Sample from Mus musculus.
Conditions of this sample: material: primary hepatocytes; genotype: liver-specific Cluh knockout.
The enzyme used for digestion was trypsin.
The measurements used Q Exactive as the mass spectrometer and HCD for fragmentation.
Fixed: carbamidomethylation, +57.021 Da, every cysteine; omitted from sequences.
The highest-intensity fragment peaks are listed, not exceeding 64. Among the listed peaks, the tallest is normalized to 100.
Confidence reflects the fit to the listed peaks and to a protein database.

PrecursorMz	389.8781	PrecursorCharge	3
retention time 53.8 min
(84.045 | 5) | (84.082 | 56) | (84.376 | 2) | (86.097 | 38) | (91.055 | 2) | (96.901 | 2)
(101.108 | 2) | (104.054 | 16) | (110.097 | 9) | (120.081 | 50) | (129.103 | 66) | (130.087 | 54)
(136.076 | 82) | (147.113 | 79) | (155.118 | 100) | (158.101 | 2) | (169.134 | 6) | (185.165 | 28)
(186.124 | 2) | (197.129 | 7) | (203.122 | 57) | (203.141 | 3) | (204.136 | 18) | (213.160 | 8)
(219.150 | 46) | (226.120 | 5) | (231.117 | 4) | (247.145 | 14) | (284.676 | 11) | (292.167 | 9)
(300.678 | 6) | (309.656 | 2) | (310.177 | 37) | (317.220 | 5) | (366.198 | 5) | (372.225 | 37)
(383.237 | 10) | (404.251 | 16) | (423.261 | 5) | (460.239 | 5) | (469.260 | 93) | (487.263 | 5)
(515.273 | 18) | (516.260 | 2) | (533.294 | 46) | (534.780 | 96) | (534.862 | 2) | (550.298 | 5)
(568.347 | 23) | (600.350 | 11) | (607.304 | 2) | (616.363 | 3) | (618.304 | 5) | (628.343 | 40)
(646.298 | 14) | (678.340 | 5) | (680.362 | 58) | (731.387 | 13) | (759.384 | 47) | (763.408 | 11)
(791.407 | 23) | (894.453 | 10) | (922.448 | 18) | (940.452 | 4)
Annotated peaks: 147.113 (y1 +K), 310.177 (y2 +Y), 423.261 (y3 +L), 383.237 (y6 2+ +RSV), 469.260 (y8 2+ +GD), 534.780 (y9 2+ +M), 231.117 (b2 +VM), 646.298 (b6), 129.103 (y1-H2O), 130.087 (y1-NH3), 292.167 (y2-H2O), 203.122 (a2), 618.304 (a6), 84.082 (imm K-NH3), 86.097 (imm L/I), 101.108 (imm K), 104.054 (imm M), 136.076 (imm Y)
Peptide call: VMGDRSVLYK
ID confidence: 99%
Formula: C51H86N14O15S
Error: +0.6 ppm
Explained intensity: 49%
Bond coverage: 7 of 9
Organism: Mus musculus
Measured neutral mass: 1166.612 Da